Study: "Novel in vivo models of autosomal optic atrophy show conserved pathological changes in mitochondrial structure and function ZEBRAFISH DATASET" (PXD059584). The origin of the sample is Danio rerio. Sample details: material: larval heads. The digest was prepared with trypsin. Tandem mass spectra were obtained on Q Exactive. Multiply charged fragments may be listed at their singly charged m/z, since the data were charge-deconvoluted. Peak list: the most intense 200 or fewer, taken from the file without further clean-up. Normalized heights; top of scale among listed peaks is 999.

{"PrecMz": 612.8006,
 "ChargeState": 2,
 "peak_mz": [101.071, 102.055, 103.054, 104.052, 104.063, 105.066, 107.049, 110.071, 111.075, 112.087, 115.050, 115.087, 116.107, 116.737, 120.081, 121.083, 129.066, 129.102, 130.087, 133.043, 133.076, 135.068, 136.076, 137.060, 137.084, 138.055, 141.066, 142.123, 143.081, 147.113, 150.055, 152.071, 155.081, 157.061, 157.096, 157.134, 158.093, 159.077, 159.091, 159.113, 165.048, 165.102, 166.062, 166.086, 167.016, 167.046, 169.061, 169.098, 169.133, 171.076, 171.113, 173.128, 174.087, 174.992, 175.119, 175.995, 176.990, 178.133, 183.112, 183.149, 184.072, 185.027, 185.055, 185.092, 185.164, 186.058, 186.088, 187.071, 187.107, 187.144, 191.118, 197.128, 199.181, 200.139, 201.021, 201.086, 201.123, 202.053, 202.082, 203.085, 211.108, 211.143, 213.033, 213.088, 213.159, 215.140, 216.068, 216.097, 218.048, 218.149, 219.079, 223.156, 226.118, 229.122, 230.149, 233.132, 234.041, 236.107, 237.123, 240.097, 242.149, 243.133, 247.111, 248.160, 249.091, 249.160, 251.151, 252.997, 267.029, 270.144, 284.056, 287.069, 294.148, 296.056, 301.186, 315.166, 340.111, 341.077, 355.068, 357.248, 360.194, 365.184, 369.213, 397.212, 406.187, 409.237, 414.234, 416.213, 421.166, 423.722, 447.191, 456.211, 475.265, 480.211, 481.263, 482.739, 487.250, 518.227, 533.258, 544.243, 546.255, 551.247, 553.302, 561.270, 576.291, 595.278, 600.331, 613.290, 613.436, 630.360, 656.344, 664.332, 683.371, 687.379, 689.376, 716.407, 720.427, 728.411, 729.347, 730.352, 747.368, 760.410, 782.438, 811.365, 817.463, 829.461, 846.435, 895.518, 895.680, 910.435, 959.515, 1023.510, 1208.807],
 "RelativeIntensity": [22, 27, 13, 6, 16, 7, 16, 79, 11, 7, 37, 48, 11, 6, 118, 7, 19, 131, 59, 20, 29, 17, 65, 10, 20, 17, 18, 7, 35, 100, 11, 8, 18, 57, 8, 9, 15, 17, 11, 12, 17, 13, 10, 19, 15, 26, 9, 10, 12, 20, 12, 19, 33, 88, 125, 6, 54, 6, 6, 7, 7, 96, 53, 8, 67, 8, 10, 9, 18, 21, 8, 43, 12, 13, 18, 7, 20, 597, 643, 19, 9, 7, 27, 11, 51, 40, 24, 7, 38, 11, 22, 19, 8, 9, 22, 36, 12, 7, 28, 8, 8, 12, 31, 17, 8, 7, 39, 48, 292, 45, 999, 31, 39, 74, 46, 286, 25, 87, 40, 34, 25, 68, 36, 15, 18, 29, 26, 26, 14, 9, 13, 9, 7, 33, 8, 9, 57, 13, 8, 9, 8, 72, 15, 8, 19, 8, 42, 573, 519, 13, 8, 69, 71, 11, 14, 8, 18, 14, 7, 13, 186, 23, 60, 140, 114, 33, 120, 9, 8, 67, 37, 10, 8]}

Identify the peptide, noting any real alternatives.
SNLVM[+15.9949]IADAM[+15.9949]K
Conf.: almost certain, 99%

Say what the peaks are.
104.052 imm. M
129.102 y1-H2O
130.087 y1-NH3
147.113 y1
174.087 a2
184.072 b2-H2O
185.055 b2-NH3
186.058 b2-NH3 iso1
202.082 b2
203.085 b2 iso1
230.149 y2-CH4SO
294.148 y2
301.186 y3-CH4SO
315.166 b3
360.194 internal-LVM[+15.9949]
365.184 y3
397.212 b4-NH3
406.187 y7²⁺
414.234 b4
416.213 y4-CH4SO
447.191 internal-M[+15.9949]IAD
480.211 y4
487.250 y5-CH4SO
544.243 b5-NH3
551.247 y5
561.270 b5
600.331 y6-CH4SO
656.344 b6-H2O
664.332 y6
747.368 y7-CH4SO
811.365 y7
846.435 y8-CH4SO
910.435 y8
959.515 y9-CH4SO
1023.510 y9

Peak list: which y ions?
y1, y2, y3, y4, y5, y6, y7, y8 and y9.

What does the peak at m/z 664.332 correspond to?
m/z 664.332, ion y6, the last 6 residues (IADAMK), charge 1+.

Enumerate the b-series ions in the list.
b2, b3, b4 and b5.

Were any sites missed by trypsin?
The peptide contains none.